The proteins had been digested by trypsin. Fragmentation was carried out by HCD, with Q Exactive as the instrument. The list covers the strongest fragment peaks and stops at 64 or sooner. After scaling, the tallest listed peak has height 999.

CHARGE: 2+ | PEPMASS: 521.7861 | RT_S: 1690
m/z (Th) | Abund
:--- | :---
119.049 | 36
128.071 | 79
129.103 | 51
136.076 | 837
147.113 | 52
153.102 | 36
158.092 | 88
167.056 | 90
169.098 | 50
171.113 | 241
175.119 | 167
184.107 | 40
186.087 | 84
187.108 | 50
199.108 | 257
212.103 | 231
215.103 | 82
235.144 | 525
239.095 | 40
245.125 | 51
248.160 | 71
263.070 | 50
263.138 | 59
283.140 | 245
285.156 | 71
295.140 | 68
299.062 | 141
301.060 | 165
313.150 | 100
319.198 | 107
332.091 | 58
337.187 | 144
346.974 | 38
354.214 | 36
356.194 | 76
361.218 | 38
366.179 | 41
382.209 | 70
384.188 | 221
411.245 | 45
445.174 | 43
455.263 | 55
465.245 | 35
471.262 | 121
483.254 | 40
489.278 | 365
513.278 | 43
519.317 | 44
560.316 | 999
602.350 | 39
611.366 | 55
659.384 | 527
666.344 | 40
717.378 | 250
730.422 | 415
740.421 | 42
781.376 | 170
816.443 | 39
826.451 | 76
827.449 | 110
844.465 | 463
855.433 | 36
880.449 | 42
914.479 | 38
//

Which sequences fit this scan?
TPNAVAGAVSR (0.99)

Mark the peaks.
175.119 [y1]; 361.218 [y3]; 489.278 [y5]; 560.316 [y6]; 659.384 [y7]; 730.422 [y8]; 844.465 [y9]; 471.262 [y10 2+]; 199.108 [b2]; 313.150 [b3]; 384.188 [b4]; 483.254 [b5]; 158.092 [y1-NH3]; 245.125 [y2-NH3]; 826.451 [y9-H2O]; 295.140 [b3-H2O]; 366.179 [b4-H2O]; 465.245 [b5-H2O]; 171.113 [a2]; 285.156 [a3]; 356.194 [a4]; 455.263 [a5]; 513.278 [precursor-NH3 2+]; 169.098 [int. VS-H2O]; 184.107 [int. PN-CO]; 186.087 [int. NA]; 187.108 [int. VS]; 212.103 [int. PN]; 283.140 [int. PNA]; 382.209 [int. PNAV]

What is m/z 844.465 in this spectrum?
m/z: 844.465 | Ion: y9 | Description: the last 9 residues (NAVAGAVSR), charge 1+

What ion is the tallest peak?
The ion observed at m/z 560.316 is y6. It represents the last 6 residues (AGAVSR), charge 1+.

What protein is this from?
Putative ATP synthase subunit f, mitochondrial (ATPsynF, Q9W141), residues 49 to 59; the same sequence is also encoded elsewhere (other genes: 1).

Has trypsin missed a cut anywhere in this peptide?
No missed sites.